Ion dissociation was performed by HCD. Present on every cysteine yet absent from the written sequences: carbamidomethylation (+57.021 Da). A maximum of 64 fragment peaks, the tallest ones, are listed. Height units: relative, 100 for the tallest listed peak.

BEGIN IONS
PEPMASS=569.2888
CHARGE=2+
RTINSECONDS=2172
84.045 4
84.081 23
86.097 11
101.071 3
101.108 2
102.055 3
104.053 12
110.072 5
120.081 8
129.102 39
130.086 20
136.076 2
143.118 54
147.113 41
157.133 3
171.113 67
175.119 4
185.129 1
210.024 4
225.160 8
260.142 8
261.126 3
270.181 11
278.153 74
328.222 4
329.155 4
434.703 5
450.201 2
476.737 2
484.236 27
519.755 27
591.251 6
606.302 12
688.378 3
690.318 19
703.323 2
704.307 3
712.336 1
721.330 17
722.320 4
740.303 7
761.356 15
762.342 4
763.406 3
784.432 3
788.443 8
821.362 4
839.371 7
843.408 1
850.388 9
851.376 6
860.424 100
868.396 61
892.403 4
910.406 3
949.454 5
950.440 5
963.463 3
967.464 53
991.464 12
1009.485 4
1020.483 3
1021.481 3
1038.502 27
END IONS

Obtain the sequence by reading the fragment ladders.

The precursor m/z of 569.2888 at charge 2+ translates to a neutral mass of 1136.563 Da.

We read the y series from the C-terminus, starting from water plus a proton (19.018):
y1 147.113: +128.095 = K
y2 278.153: +131.040 = M
y4 450.201: +172.048 = perhaps D + G (order unknown)
y5 606.302: +156.101 = R
y6 721.330: +115.028 = D
y7 868.396: +147.066 = F
y8 967.464: +99.068 = V
y9 1038.502: +71.038 = A
Delta mass, final y ion to intact peptide (MH+): 99.07 = V

b ladder, starting at 1.007 for a proton, read from the N-terminus:
b2 171.113: +170.106 = perhaps A + V, or G + L/I (order unknown)
b3 270.181: +99.068 = V
b ion 688.378: +418.197 = a gap (residues unknown)
b ion 860.424: +172.046 = perhaps D + G (order unknown)
b ion 991.464: +131.040 = M
From the last b ion up to MH+ less water: 128.10 = K

What the steps support is VAVFDR[172.046]MK; they leave the rest open.

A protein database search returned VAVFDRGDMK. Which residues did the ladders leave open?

172.046: GD, 172.048 by calculation
Whole peptide: calculated 1136.565 Da, measured 1136.563.

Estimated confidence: 99%
Peak annotations:
- y_1, 147.113
- y_2, 278.153
- y_4, 450.201
- y_5, 606.302
- y_6, 721.330
- y_7, 868.396
- y_7++, 434.703
- y_8, 967.464
- y_8++, 484.236
- y_9, 1038.502
- y_9++, 519.755
- b_2, 171.113
- b_3, 270.181
- b_6, 688.378
- b_8, 860.424
- b_9, 991.464
- y_1-H2O, 129.102
- y_1-NH3, 130.086
- y_2-H2O, 260.142
- y_2-NH3, 261.126
- y_6-H2O, 703.323
- y_6-NH3, 704.307
- y_7-H2O, 850.388
- y_7-NH3, 851.376
- y_8-H2O, 949.454
- y_8-NH3, 950.440
- y_9-H2O, 1020.483
- y_9-NH3, 1021.481
- a_2, 143.118
- internal DRG, 329.155
- immonium K-NH3, 84.081
- immonium K, 101.108
- immonium M, 104.053
- immonium F, 120.081